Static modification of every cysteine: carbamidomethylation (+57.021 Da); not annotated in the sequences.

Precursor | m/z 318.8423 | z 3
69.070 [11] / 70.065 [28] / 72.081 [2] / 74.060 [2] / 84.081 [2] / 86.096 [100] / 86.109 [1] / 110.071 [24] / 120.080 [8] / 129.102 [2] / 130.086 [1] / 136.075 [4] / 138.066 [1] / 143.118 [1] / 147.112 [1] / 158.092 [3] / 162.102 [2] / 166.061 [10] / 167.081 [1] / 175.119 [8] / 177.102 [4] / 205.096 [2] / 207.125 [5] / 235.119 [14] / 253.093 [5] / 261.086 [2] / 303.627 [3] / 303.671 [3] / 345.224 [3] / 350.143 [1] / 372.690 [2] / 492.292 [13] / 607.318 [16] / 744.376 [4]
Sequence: IPHDFGLR
Probability correct: 0.99
Modified residues: none
Molecular formula: C44H67N13O11
Error: -3.4 ppm
Explained intensity: 83%
Bond coverage: 5 of 7
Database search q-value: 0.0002
Organism: Homo sapiens
Residues whose order the peaks leave open: I1-P2, G6-L7
Explained peaks:
70.065 imm. P
86.096 imm. L/I
110.071 imm. H
120.080 imm. F
158.092 y1-NH3
175.119 y1
177.102 int FG-CO
205.096 int FG
207.125 int PH-CO
235.119 int PH
253.093 int HD
345.224 y3
350.143 int PHD
372.690 y6 2+
492.292 y4
607.318 y5
744.376 y6

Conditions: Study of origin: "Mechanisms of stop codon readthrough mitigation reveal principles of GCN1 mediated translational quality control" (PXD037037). The study's record names Caenorhabditis elegans and Homo sapiens. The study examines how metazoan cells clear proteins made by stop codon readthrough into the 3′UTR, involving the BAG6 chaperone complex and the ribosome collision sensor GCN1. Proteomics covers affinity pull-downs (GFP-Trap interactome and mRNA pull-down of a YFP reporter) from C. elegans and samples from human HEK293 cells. The proteins had been digested by trypsin. Measured on Q Exactive HF (HCD).